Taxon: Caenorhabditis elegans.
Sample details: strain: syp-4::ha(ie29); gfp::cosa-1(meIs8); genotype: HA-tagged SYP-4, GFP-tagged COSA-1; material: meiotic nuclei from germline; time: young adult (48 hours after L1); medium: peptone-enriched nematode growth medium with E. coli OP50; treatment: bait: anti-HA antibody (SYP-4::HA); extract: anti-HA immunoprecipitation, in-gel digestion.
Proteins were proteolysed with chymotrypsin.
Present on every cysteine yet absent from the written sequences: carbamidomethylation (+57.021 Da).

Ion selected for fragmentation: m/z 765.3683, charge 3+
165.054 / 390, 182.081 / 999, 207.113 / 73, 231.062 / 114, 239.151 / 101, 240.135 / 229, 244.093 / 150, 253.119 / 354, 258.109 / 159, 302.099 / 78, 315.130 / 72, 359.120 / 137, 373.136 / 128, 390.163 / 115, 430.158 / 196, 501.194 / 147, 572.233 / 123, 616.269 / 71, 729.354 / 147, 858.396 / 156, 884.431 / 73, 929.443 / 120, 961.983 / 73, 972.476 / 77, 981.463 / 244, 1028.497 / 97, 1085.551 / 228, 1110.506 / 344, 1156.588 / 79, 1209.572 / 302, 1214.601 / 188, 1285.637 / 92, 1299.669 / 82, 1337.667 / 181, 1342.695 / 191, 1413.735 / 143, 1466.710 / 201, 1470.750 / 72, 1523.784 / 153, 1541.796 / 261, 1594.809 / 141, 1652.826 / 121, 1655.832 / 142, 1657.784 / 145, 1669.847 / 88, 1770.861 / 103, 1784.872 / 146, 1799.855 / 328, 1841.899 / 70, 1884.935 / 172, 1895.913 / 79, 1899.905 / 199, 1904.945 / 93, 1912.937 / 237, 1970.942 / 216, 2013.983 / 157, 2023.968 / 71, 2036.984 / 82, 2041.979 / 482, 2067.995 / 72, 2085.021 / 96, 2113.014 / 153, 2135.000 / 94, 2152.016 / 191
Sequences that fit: {"AADDQAQKEKVESRNELEAY": "99%"}
Calculated mass: 2293.0822 Da | Precursor error: +0.4 ppm | Explained intensity: 58% | Species: Caenorhabditis elegans | Neutral mass: 2293.083 Da | Residues the ladder does not order: S13-E16
Labelled peaks: {"y1": 182.08, "int DD": 231.06, "int DQ": 244.09, "y2": 253.12, "b3": 258.11, "int ADD": 302.10, "int DQA": 315.13, "int DDQ": 359.12, "b4": 373.14, "int ADDQ": 430.16, "b5": 501.19, "b6": 572.23, "y8": 981.46, "y9": 1110.51, "y10": 1209.57, "y11": 1337.67, "y12": 1466.71, "y13": 1594.81, "b16": 1799.86, "a17": 1884.94, "b17-NH3": 1895.91, "y16-NH3": 1904.95, "b17": 1912.94, "a18": 2013.98, "b18-H2O": 2023.97, "y17": 2036.98, "b18": 2041.98, "a19": 2085.02, "b19": 2113.01, "y18-NH3": 2135.00, "y18": 2152.02}